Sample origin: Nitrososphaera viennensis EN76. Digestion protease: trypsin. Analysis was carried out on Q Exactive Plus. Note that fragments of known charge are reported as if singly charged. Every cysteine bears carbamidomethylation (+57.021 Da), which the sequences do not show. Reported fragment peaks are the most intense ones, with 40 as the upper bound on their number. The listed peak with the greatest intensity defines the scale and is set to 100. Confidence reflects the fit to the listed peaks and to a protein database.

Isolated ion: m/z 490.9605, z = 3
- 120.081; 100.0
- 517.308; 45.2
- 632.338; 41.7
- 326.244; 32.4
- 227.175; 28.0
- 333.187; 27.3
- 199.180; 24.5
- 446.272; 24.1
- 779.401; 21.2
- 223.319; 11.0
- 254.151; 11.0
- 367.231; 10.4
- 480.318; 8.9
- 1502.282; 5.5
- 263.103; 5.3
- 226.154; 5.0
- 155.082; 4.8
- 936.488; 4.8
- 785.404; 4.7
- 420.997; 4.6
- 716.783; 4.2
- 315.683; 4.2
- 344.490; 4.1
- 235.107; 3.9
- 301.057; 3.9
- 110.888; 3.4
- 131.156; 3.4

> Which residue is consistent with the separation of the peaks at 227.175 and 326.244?
The gap amounts to 99.069; the matching residue is valine (V) at residue mass 99.068.

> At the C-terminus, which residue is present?
That is arginine (R).

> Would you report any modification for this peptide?
Negative.

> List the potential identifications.
IIVLPGVFDALSAR
Estimated confidence: confident, 99%

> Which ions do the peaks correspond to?
ion	m/z
y3	333.19
y4	446.27
y5	517.31
y6	632.34
y7	779.40
b2	227.18
b3	326.24
a2	199.18
int(PG)	155.08
int(FD-CO)	235.11
int(PGV)	254.15
int(FD)	263.10
int(VLPG)	367.23
Imm-F	120.08

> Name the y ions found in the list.
y3, y4, y5, y6 and y7.

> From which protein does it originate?
Putative isocitrate lyase /carboxyphosphonoenolpyruvate phosphonomutase (NVIE_004460, A0A060HM36), residues 23 to 36.

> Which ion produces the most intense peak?
The m/z 120.081 peak is Imm-F, meaning the immonium ion of phenylalanine.